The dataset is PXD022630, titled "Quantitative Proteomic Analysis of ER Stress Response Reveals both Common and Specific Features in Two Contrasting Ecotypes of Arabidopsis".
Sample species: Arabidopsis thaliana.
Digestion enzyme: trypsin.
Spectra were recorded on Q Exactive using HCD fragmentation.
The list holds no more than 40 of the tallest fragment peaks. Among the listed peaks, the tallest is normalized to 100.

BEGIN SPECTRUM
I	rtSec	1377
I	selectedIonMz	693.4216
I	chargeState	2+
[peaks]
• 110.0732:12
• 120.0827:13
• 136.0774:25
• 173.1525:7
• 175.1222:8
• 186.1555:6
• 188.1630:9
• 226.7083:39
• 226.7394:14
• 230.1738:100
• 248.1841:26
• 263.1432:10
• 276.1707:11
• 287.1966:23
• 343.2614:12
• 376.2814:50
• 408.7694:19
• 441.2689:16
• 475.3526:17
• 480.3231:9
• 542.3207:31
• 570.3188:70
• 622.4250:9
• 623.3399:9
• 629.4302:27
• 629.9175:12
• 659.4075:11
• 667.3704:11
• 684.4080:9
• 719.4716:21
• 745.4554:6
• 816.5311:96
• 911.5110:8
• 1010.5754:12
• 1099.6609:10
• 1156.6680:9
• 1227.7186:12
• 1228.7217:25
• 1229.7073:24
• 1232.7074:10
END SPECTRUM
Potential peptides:
  (tmt)-GPGEPPFVK(tmt): high
Modified residues: a TMT 6/10/11-plex tag on the N-terminus and a TMT 6/10/11-plex tag on K9 | Mass error: +12.0 ppm | Explained intensity: 61% | Cleavages seen: 7 of 8 | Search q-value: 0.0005 | Cleavage: one end was not made by the enzyme | Stretches of unproven order: P2-G3
Annotation: 376.28 y1; 475.35 y2; 622.43 y3; 719.47 y4; 816.53 y5; 408.77 y5^2; 1099.66 y8; 287.20 b1; 441.27 b3; 570.32 b4; 667.37 b5; 911.51 b7; 1010.58 b8; 542.32 a4; 684.41 p-H2O^2; 120.08 F immonium; 230.17 cleaved tag